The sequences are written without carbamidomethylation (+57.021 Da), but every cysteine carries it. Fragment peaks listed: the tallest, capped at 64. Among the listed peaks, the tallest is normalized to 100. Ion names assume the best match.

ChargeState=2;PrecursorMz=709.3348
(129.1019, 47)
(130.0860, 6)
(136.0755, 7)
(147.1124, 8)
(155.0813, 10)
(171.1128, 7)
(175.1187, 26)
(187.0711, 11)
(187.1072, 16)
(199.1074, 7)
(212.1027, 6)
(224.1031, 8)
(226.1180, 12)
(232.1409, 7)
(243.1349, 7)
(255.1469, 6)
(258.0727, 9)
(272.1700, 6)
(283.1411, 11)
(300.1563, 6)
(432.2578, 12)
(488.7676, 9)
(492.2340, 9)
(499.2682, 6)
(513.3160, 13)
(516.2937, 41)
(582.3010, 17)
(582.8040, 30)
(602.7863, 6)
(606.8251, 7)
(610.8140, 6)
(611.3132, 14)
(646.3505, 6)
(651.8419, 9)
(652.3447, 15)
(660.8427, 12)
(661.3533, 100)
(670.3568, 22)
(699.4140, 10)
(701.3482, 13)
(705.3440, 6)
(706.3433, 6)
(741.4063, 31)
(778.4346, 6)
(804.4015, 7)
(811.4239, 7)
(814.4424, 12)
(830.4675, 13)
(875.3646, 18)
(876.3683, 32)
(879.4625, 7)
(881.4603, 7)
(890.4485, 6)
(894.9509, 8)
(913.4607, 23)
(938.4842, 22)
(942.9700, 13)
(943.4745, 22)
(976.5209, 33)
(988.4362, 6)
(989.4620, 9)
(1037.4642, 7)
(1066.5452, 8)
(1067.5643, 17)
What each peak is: 175.12: y1 +R | 516.29: y4 +PPF | 741.41: y7 +PGA | 499.27: y4-NH3 | 881.46: y9-H3PO4 | 938.48: y10-H3PO4 | 1066.55: y12-H3PO4 | 582.30: y13-H3PO4++ | 610.81: y14-H3PO4++ | 804.40: b11-H3PO4 | 129.10: a2 | 212.10: GPG internal | 226.12: PGA internal | 283.14: GPGA internal
Possible sequences:
- VGPGAGAS[Phospho]PGAPPFR (prob. 99%)
Modifications: phosphorylation on S8
Mass error: -0.0 ppm
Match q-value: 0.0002
Protein's organism: Mus musculus
Observed mass: 1416.655 Da
Order not fixed by the main ion series: V1-S8, P9-A11, P12-F14

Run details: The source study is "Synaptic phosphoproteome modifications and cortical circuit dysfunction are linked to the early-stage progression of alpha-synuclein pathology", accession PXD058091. This sample is of Mus musculus origin. Sample conditions: strain: C57; material: sensorimotor cortex homogenate; treatment: monomeric alpha-synuclein (control); time: 3 months post-injection; extract: phosphopeptide enrichment (PolyMAC). For digestion, trypsin was used. Note that the data were acquired on Orbitrap Fusion Lumos with HCD fragmentation.